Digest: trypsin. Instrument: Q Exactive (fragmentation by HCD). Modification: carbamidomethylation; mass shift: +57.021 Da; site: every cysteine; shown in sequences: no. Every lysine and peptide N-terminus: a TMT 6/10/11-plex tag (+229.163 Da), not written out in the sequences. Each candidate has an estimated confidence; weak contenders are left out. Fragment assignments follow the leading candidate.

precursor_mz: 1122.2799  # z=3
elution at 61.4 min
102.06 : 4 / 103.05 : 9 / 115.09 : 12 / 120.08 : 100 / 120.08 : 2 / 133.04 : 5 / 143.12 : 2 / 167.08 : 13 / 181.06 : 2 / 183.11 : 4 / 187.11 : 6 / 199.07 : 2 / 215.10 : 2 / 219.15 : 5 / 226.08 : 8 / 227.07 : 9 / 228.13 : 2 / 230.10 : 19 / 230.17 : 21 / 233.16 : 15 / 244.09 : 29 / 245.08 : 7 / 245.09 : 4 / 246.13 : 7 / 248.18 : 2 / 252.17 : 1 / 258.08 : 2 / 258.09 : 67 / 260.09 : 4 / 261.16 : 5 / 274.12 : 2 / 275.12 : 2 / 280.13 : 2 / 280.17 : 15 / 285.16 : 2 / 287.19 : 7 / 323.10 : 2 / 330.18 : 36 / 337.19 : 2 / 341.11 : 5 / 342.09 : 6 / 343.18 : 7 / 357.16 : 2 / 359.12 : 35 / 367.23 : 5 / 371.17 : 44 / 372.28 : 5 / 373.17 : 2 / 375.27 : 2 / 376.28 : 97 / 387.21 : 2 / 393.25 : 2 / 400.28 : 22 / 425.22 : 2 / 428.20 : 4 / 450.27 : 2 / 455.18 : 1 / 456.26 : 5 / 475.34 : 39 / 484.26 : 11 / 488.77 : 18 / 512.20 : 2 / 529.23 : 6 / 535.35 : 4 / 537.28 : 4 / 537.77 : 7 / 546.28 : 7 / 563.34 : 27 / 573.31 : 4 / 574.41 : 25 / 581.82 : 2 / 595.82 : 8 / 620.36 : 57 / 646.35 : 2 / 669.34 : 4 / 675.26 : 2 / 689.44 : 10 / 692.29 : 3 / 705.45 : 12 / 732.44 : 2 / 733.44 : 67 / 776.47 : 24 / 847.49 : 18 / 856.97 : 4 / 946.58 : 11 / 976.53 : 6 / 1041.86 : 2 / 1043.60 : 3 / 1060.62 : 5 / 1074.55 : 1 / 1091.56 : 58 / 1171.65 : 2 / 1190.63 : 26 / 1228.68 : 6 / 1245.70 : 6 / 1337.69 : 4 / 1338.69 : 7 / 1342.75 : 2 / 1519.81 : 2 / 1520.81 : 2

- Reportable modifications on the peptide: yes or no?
  None to report.

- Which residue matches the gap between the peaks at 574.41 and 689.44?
  The residue mass of aspartate (D) is 115.03, which matches the gap of 115.03.

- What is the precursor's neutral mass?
  Computed: 3363.818 Da. Method: (m/z − 1.00728) × 3.

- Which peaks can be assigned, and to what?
  * 376.28 = y1 +K
* 475.34 = y2 +V
* 574.41 = y3 +V
* 689.44 = y4 +D
* 776.47 = y5 +S
* 946.58 = y7 +GI
* 1060.62 = y8 +N
* 1245.70 = y10 +GQ
* 287.19 = b1 +G
* 400.28 = b2 +L
* 563.34 = b3 +Y
* 620.36 = b4 +G
* 733.44 = b5 +I
* 847.49 = b6 +N
* 976.53 = b7 +E
* 1091.56 = b8 +D
* 1190.63 = b9 +V
* 1337.69 = b10 +F
* 1043.60 = y8-NH3
* 1171.65 = y9-NH3
* 1228.68 = y10-NH3
* 1519.81 = b12-H2O
* 372.28 = a2
* 535.35 = a3
* 705.45 = a5
* 187.11 = int. SV
* 215.10 = int. DV
* 226.08 = int. NE-H2O
* 227.07 = int. ED-H2O
* 228.13 = int. IN
* 230.10 = int. PC-CO
* 233.16 = int. FL-CO
* 244.09 = int. NE
* 245.08 = int. ED
* 246.13 = int. CI-CO
* 258.09 = int. PC
* 261.16 = int. FL
* 274.12 = int. CI
* 285.16 = int. GIN
* 341.11 = int. NED-H2O
* 357.16 = int. VPC
* 359.12 = int. NED
* 371.17 = int. PCI
* 373.17 = int. GISD
* 387.21 = int. CIL
* 484.26 = int. PCIL
* 669.34 = int. PCILGQ
* 102.06 = E immonium
* 120.08 = F immonium
* 133.04 = C(cam) immonium
* 230.17 = cleaved tag
* 1520.81 = b12-H2O isotope

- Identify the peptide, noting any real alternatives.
  1. GLYGINEDVFLSVPCILGQNGISDVVK, 0.99

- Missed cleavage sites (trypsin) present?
  There are none.

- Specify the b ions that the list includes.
  b1, b2, b3, b4, b5, b6, b7, b8, b9 and b10.

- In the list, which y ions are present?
  y1, y2, y3, y4, y5, y7, y8 and y10.

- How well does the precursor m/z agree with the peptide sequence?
  Error in ppm: +0.7 (calculated m/z 1122.2791).